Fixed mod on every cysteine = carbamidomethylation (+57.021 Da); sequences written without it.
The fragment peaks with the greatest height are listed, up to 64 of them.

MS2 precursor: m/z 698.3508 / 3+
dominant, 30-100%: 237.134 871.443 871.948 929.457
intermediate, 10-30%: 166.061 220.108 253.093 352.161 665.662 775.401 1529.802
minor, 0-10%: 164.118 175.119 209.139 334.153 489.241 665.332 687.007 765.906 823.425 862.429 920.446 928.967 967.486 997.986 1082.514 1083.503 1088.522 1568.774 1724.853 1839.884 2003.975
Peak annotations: 175.119 is y_1 | 489.241 is y_4 | 775.401 is y_7 | 1088.522 is y_10 | 1529.802 is y_14 | 871.443 is y_16 2+ | 237.134 is b_2 | 352.161 is b_3 | 1724.853 is y_16-NH3 | 1839.884 is y_17-NH3 | 920.446 is y_17-NH3 2+ | 334.153 is b_3-H2O | 209.139 is a_2 | 253.093 is int HD
Top hit: VHDPDALTRPTDSAKGQER (fairly high, 90%)
Modifications: none; Chemical formula: C86H141N29O32; Monoisotopic mass: 2092.0297 Da; Intensity explained: 44%; Backbone bonds with an ion: 7 of 18; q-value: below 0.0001; Protein match: UBX domain-containing protein (SMACR_01455, A0A8S8ZTB5); Protein positions: 430-448; Precursor neutral mass: 2092.031 Da; Residues whose order the peaks leave open: V1-H2, P4-D5, A6-R9, P10-D12, S13-K15, G16-E18

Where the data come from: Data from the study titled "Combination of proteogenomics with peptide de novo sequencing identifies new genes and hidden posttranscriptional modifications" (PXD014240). Origin (species): Sordaria macrospora. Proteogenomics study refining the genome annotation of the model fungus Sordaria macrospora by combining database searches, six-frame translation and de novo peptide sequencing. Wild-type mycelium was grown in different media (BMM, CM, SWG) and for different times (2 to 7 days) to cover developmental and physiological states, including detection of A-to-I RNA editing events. Conditions of this sample: strain: R19027 (wild type); genotype: wild type; genome: PRJNA391581; material: mycelium; time: 7 days; medium: BMM liquid medium; method: trypsin digestion, pH 8. The proteins underwent trypsin digestion.